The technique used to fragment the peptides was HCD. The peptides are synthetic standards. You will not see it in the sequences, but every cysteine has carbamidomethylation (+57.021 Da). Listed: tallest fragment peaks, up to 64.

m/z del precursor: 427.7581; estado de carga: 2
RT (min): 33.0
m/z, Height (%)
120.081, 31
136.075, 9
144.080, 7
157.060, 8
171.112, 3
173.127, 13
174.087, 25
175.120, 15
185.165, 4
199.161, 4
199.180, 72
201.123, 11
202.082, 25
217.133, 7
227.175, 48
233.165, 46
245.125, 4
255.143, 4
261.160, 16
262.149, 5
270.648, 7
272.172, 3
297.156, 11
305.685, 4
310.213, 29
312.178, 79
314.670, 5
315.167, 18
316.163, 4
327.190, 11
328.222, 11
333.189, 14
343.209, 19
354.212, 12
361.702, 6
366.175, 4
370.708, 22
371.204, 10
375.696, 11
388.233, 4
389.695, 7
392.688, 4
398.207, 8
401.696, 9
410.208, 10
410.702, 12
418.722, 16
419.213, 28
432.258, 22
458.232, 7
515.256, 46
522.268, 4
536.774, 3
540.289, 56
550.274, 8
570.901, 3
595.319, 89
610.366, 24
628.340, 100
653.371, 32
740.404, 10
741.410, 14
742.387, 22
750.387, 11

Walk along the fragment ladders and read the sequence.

Precursor neutral mass is 853.502 Da (m/z 427.7581, charge state 2+).

With water plus a proton (19.018) as the starting point, the y ladder from the C-terminus reads:
y1 175.120: +156.102 = R
y2 272.172: +97.052 = P
y3 343.209: +71.037 = A
y4 458.232: +115.023 = D
y5 515.256: +57.024 = G
y6 628.340: +113.084 = L/I
Subtracting the last y ion from MH+: 226.17 = possibly L/I + L/I

Result: <gap 226.17>LGDAPR, incomplete where a mass is shown. L stands for leucine or isoleucine, which have the same mass.

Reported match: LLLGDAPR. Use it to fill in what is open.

LL weighs 226.168, for the gap of 226.17.
Its calculated mass is 853.502 Da, and the precursor gives 853.502.

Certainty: 0.99
Peak labels:
y6	628.340
a2	199.180
b2	227.175
y5	515.256
y3	343.209
y1	175.120
y4	458.232
y6^2	314.670
y2-NH3	255.143
y2	272.172
Further peaks fit a co-eluting peptide: LFYVASR (2+), giving b2 261.160, y2 262.149, y3 333.189, y4 432.258, y5 595.319, y6 742.387